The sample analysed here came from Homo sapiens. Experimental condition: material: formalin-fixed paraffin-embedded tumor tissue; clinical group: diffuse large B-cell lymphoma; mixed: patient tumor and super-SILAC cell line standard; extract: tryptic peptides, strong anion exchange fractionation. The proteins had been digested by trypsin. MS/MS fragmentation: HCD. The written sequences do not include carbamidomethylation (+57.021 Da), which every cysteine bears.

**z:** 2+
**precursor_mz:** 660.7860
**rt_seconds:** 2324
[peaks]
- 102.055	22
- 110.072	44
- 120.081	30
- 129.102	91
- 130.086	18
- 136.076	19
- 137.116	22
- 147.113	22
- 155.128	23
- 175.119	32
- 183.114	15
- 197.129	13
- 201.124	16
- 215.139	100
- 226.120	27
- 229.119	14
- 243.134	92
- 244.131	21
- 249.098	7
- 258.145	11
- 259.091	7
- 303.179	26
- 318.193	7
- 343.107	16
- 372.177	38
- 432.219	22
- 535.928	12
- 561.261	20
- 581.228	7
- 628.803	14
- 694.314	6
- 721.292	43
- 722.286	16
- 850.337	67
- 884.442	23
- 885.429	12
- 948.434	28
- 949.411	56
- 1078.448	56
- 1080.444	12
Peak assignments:
175.119 y1 +R
303.179 y2 +Q
432.219 y3 +E
561.261 y4 +E
721.292 y5 +C
850.337 y6 +E
949.411 y7 +V
1078.448 y8 +E
243.134 b2 +LQ(deam)
372.177 b3 +E
215.139 a2
201.124 internal EV-28
229.119 internal EV
259.091 internal Q(deam)E
102.055 imm(E)
Sequences that fit:
* LQ(deam)EVECEEQR (90%)
PTMs: deamidation on Q2
Chemical formula: C52H85N15O23S
Taxon: Homo sapiens
Neutral mass: 1319.557 Da